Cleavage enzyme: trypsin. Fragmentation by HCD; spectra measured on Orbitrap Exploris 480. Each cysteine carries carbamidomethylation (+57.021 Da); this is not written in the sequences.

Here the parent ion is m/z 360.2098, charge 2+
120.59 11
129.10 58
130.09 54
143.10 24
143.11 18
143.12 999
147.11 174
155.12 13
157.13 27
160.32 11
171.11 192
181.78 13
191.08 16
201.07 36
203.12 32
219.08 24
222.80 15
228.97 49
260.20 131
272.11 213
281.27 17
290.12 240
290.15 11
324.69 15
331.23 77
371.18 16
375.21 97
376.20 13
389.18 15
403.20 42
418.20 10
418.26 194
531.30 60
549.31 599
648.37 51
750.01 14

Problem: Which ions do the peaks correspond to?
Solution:
- y1-18, 129.10
- y1-17, 130.09
- a2, 143.12
- y1, 147.11
- b2, 171.11
- int. MS-28, 191.08
- int. MS-18, 201.07
- int. MS, 219.08
- y2, 260.20
- int. MSA-18, 272.11
- int. MSA, 290.12
- y6^2, 324.69
- y3, 331.23
- b4-18, 371.18
- b4, 389.18
- int. MSAI, 403.20
- y4, 418.26
- y5-18, 531.30
- y5, 549.31
- y6, 648.37

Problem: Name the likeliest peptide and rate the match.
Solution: AVMSAIK
Match confidence: 99%

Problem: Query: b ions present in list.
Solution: b2 and b4.

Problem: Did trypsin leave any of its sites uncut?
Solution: None present.

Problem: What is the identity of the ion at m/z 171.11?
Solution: The ion b2 gives the peak at m/z 171.11; it corresponds to the first 2 residues (AV), charge 1+.

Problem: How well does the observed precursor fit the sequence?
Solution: Against the calculated m/z of 360.2096, the error is +0.4 ppm.